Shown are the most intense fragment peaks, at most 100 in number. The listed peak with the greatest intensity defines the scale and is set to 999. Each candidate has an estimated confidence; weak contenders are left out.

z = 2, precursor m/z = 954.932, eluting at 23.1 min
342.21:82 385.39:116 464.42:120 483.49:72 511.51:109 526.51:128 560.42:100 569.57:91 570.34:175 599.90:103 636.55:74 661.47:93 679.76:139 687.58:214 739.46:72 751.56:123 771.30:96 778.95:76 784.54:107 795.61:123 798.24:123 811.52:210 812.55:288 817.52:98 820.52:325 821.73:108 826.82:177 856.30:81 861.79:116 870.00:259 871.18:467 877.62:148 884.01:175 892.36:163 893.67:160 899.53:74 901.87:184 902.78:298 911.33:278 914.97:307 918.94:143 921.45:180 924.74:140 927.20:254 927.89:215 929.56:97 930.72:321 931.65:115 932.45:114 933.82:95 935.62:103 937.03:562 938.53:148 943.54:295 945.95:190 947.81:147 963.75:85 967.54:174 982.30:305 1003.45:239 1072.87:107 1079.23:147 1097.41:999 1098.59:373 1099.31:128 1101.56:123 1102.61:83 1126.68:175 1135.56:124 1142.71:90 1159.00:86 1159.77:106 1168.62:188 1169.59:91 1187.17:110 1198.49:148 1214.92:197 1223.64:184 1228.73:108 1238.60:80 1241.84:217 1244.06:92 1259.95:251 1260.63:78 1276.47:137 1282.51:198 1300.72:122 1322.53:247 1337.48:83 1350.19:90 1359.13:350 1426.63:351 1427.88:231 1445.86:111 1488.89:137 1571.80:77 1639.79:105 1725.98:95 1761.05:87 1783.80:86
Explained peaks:
464.42 → y4
483.49 → b5
570.34 → b6
751.56 → y7
812.55 → b9
820.52 → y16²⁺
870.00 → y17²⁺
899.53 → a10
911.33 → y8
945.95 → precursor-H2O²⁺
982.30 → y9
1097.41 → y10
1098.59 → y10 iso1
1168.62 → y11
1169.59 → y11 iso1
1282.51 → y12
1322.53 → y13-NH3
1426.63 → y14
1639.79 → y16
Match: AVVVNSGNAN[Deamidated]AC[Carbamidomethyl]TGETGMR (0.99)
Mods: deamidation on N10 and carbamidomethylation on C12 | Chemical formula: C74H125N25O30S2 | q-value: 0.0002 | Protein: Arginine biosynthesis bifunctional protein ArgJ (argJ, A0ABT5UMS9) | Taxon: Eubacterium limosum | Measured neutral mass: 1907.849 Da | Residues the ladder does not order: A1-V2, V4-N5, T13-E15, T16-R19

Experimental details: This sample is of Eubacterium limosum origin. Sample details: strain: ATCC 8486; genome: CP019962.1; material: cells; treatment: gamma-butyrobetaine as growth substrate; dose: 50 mM; medium: defined anaerobic low salt medium. Cleavage enzyme: trypsin. Acquisition was done on Orbitrap Fusion. Fragment m/z values are accurate only to about 0.5.